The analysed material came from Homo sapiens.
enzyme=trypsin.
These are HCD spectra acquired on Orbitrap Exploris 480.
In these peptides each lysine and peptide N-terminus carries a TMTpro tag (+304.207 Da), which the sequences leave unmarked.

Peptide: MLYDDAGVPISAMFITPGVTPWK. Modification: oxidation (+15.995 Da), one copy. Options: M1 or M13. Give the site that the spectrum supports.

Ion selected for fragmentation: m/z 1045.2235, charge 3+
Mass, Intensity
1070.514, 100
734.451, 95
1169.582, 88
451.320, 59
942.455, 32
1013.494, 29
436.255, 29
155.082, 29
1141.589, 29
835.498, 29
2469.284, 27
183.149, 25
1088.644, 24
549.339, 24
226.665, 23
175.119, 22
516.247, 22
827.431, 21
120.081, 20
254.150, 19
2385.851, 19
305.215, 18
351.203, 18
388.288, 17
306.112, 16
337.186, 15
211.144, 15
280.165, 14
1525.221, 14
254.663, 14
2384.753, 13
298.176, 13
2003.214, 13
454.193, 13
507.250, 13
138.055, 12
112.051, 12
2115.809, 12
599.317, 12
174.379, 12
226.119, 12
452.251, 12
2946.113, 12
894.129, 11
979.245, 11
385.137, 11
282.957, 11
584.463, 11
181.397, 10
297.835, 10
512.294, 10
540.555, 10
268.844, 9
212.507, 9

Ion evidence (b5 at 942.455, b7 at 1070.514 and b8 at 1169.582) fits M13, not M1. Site = M13; peptide = MLYDDAGVPISAM[Oxidation]FITPGVTPWK.

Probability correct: 99%
Ion assignments: 120.081 [imm. F], 155.082 [int PG], 183.149 [int PI-CO], 211.144 [int PI], 254.150 [int GVP], 280.165 [int PIS-H2O], 298.176 [int PIS], 305.215 [intact tag], 306.112 [int SAM[Oxidation]], 436.255 [b1], 451.320 [y1], 452.251 [int PGVTP], 516.247 [int PISAM[Oxidation]], 549.339 [b2], 734.451 [y3], 827.431 [b4], 835.498 [y4], 942.455 [b5], 1013.494 [b6], 1070.514 [b7], 1088.644 [y7], 1141.589 [a8], 1169.582 [b8]